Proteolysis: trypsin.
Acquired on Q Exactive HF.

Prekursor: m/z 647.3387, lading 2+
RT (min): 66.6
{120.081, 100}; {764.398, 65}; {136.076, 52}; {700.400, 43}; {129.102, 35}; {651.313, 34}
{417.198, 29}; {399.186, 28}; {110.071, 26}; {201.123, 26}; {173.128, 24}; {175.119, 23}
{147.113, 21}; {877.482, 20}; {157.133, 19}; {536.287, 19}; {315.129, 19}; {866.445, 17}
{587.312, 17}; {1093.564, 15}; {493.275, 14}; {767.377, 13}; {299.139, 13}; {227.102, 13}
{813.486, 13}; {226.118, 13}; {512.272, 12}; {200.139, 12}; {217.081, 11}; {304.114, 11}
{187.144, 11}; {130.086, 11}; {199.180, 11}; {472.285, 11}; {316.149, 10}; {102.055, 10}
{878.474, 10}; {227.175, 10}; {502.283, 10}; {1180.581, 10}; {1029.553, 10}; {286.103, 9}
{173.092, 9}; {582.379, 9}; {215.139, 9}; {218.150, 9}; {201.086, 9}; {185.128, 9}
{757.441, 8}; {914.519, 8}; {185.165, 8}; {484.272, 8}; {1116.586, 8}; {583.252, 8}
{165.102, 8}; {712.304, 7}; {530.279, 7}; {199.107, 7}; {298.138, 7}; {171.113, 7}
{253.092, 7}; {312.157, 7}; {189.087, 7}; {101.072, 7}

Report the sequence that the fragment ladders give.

With m/z 647.3387 and charge 2+, the precursor has a neutral mass of 1292.663 Da.

y-ion ladder, read starting at the C-terminus, from H2O plus a proton (19.018):
y1 175.119: +156.101 = R
y? 536.287: +361.168 = residues not identified by this step
y? 651.313: +115.026 = D
y? 764.398: +113.085 = L/I
y? 877.482: +113.084 = L/I
y? 1093.564: +216.082 = perhaps D + T, or E + S (order unknown)
y? 1180.581: +87.017 = S
Going from the last y ion to the whole peptide (MH+): 113.09 = L/I

b ladder, starting at 1.007 for a proton, read from the N-terminus:
b2 201.123: +200.116 = perhaps L/I + S, or T + V (order unknown)
b3 316.149: +115.026 = D
b4 417.198: +101.049 = T
b5 530.279: +113.081 = L/I

The steps fix LSDTLLD[gap 361.168]R, where a mass stands for residues that they leave open. L = Leu or Ile.

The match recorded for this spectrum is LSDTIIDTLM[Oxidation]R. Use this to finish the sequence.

The gap of 361.168 is TLM[Oxidation], calculated 361.167.
Its calculated mass is 1292.665 Da, and the precursor gives 1292.663.

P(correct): 0.99
Peak identities:
175.119 y1 +R
536.287 y4 +TLM[Oxidation]
651.313 y5 +D
764.398 y6 +I
877.482 y7 +I
1093.564 y9 +DT
1180.581 y10 +S
201.123 b2 +LS
316.149 b3 +D
417.198 b4 +T
530.279 b5 +I
472.285 y4-CH4SO
587.312 y5-CH4SO
700.400 y6-CH4SO
813.486 y7-CH4SO
1029.553 y9-CH4SO
1116.586 y10-CH4SO
298.138 b3-H2O
399.186 b4-H2O
512.272 b5-H2O
173.128 a2
502.283 a5
286.103 internal SDT-H2O
304.114 internal SDT
Probably mixed in: AENIVLAFC[Carbamidomethyl]EK (2+), giving y1 147.113, b2 201.086, b3 315.129, y4 583.252, y6 767.377, y7 866.445